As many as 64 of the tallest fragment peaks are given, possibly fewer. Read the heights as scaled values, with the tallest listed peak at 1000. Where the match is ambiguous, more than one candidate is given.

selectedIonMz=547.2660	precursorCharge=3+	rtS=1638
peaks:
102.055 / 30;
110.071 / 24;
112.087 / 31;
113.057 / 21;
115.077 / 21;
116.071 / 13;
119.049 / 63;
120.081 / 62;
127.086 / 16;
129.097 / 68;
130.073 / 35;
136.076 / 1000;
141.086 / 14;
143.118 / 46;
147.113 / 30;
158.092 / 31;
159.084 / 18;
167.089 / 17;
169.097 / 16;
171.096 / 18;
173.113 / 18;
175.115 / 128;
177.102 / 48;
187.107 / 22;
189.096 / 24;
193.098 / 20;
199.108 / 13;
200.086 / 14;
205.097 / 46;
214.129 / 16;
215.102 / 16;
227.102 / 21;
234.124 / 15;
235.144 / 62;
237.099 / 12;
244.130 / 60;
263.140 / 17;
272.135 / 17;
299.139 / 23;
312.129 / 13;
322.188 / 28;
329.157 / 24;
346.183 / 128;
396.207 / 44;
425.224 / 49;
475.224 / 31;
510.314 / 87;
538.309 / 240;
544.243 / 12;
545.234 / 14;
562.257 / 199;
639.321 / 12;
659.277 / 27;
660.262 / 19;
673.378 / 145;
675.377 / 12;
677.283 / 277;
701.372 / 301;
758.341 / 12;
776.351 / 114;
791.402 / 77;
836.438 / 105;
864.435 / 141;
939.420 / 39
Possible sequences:
1. (cam)-RGPGLYYVDSEGNR, likely, 65%
2. other, long shot, 35%
Measured neutral mass: 1638.776 Da
Fragment ions: {"346.18": "y3", "475.22": "y4", "562.26": "y5", "677.28": "y6", "776.35": "y7", "939.42": "y8", "214.13": "b1", "425.22": "b4", "538.31": "b5", "701.37": "b6", "864.44": "b7", "158.09": "y1-NH3", "272.14": "y2-NH3", "329.16": "y3-NH3", "544.24": "y5-H2O", "545.23": "y5-NH3", "659.28": "y6-H2O", "660.26": "y6-NH3", "758.34": "y7-H2O", "510.31": "a5", "673.38": "a6", "836.44": "a7", "187.11": "internal VD-CO", "215.10": "internal VD", "235.14": "internal YV-CO", "263.14": "internal YV", "102.06": "Imm-E", "112.09": "Imm-R-NH3", "136.08": "Imm-Y"}

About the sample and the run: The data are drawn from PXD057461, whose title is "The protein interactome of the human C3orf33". Derived from Homo sapiens. The study maps the protein interaction partners of the poorly characterised human protein C3orf33. U2OS cells stably expressing C3orf33 with an N-terminal or C-terminal 3xFlag tag were used for anti-Flag affinity purification followed by mass spectrometry. Recorded for this sample: strain: U2OS; material: cells; genotype: stable expression of 3xFlag-tagged C3orf33; treatment: anti-Flag affinity purification; medium: DMEM high glucose with 10% FBS; extract: anti-Flag bead eluate (3xFlag peptide competition). Protein cleavage by trypsin. The experiment used Q Exactive as its mass spectrometer.